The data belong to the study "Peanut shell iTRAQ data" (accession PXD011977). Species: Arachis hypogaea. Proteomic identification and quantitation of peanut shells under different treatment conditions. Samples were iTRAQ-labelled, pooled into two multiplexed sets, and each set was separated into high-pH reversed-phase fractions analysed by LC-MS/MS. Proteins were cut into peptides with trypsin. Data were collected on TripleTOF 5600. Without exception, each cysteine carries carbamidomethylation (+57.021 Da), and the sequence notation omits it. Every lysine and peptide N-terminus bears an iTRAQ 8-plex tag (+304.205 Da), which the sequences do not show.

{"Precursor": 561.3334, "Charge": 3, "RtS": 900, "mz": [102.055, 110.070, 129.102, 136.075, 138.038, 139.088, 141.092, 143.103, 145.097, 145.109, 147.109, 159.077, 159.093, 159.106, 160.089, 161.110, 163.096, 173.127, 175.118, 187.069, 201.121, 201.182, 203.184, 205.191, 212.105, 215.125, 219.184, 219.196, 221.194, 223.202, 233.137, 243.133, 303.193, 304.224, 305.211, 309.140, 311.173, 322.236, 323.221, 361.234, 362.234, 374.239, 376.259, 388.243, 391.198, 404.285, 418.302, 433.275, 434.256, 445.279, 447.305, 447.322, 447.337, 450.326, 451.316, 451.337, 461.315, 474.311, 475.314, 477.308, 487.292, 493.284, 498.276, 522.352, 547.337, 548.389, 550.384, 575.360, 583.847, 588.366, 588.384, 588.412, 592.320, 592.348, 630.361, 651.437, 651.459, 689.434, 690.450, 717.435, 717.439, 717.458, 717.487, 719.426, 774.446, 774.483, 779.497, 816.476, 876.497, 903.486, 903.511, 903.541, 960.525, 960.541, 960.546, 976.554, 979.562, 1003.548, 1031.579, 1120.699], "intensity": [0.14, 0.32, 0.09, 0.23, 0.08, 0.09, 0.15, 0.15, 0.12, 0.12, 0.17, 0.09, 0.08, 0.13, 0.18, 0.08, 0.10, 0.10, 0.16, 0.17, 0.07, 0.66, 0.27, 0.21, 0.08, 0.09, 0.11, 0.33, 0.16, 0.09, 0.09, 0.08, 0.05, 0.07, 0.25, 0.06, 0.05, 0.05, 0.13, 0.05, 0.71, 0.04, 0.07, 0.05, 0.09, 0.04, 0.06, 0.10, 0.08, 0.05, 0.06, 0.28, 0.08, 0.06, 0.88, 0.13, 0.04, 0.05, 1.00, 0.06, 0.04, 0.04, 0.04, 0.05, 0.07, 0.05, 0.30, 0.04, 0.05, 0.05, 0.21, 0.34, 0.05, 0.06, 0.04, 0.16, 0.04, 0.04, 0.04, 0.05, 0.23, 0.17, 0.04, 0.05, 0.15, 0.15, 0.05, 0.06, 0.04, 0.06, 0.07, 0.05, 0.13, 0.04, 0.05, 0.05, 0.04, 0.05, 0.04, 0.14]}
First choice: GLLEGEGATVK (99%)
Chemical formula: C60[13C]14H128N18[15N]2O23
Calculated mass: 1680.9872 Da
Error: -5.2 ppm
Bonds covered: 9 of 10
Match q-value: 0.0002
Residues the ladder does not order: G5-E6
Peak labels: 102.055 [imm(E)]; 305.211 [whole tag]; 362.234 [b1+]; 447.322 [a2+]; 451.316 [y1+]; 475.314 [b2+]; 550.384 [y2+]; 588.412 [b3+]; 651.437 [y3+]; 717.439 [b4+]; 779.497 [y5+]; 903.511 [b6+]; 960.525 [b7+]; 1031.579 [b8+]